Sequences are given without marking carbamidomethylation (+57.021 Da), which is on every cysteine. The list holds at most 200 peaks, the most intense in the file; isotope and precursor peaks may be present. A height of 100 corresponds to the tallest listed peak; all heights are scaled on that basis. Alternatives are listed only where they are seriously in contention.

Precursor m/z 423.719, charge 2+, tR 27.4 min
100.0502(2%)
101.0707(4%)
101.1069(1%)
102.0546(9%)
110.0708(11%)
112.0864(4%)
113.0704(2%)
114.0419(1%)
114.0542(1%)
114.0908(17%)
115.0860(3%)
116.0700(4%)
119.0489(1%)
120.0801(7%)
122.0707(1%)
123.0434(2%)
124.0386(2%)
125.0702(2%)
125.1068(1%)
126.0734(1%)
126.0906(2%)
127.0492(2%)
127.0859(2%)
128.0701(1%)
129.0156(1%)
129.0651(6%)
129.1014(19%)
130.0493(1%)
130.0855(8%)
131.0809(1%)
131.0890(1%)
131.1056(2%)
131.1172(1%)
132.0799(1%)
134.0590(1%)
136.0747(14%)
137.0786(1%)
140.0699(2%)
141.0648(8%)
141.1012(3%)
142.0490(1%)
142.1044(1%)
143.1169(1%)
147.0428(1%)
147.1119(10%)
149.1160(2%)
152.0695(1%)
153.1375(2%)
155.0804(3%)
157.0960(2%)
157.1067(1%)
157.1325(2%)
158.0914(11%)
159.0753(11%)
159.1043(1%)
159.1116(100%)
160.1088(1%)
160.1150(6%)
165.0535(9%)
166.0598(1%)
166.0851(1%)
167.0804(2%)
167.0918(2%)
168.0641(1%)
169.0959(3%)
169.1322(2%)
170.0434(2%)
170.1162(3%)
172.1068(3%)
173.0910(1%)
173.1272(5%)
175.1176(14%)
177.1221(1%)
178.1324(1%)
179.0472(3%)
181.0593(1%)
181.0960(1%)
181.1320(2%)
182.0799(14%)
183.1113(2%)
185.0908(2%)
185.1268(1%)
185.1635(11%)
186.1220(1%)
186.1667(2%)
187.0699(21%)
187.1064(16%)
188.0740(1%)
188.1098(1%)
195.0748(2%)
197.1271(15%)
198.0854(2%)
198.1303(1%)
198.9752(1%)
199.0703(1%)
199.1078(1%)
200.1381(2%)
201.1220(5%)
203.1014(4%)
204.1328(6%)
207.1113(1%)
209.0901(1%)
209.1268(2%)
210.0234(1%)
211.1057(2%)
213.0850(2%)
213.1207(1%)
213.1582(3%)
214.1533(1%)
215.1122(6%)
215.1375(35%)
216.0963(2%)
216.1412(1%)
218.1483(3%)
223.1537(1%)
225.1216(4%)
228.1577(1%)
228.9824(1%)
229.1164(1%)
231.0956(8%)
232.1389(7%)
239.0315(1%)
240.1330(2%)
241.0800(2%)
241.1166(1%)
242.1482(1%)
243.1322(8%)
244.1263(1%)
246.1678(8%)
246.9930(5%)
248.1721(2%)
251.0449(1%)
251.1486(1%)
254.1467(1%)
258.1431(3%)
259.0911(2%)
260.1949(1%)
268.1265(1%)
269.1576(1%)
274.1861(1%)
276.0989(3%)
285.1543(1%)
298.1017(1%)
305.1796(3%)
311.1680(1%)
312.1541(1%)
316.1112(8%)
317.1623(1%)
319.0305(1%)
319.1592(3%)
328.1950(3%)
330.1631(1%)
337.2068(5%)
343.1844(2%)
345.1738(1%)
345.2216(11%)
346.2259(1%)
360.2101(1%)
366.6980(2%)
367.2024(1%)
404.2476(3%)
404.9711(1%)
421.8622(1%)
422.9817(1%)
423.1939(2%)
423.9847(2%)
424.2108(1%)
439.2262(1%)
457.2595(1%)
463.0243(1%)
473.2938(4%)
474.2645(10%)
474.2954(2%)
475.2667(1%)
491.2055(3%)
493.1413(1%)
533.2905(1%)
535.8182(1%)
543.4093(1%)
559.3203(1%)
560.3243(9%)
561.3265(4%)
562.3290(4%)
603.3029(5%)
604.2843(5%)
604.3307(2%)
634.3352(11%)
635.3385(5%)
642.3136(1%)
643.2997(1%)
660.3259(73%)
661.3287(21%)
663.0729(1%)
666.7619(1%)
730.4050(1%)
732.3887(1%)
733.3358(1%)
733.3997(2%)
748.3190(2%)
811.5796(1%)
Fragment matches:
175.1176: y1 +R
232.1389: y2 +G
345.2216: y3 +L
474.2645: y4 +E
603.3029: y5 +E
660.3259: y6 +G
187.1064: b2 +SV
244.1263: b3 +G
157.1067: y1-H2O
158.0914: y1-NH3
215.1122: y2-NH3
328.1950: y3-NH3
642.3136: y6-H2O
643.2997: y6-NH3
169.0959: b2-H2O
159.1116: a2
298.1017: internal GEE-H2O
316.1112: internal GEE
102.0546: imm E
112.0864: imm R-NH3
160.1150: a2 13C
188.1098: b2 13C
346.2259: y3 13C
475.2667: y4 13C
661.3287: y6 13C
First choice: SVGEELGR
Match probability: 0.99
Share of listed intensity explained: 37%
Cleavages seen: 6 of 7
Precursor neutral mass: 845.423 Da

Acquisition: The material is from Brugia malayi. Experimental condition: material: microfilariae; time: microfilariae; treatment: PNGase F deglycosylation in 18O water; extract: total tryptic peptides (no enrichment). Peptides were produced with trypsin as the protease. Mass spectrometer: Q Exactive. Fragmentation method: HCD.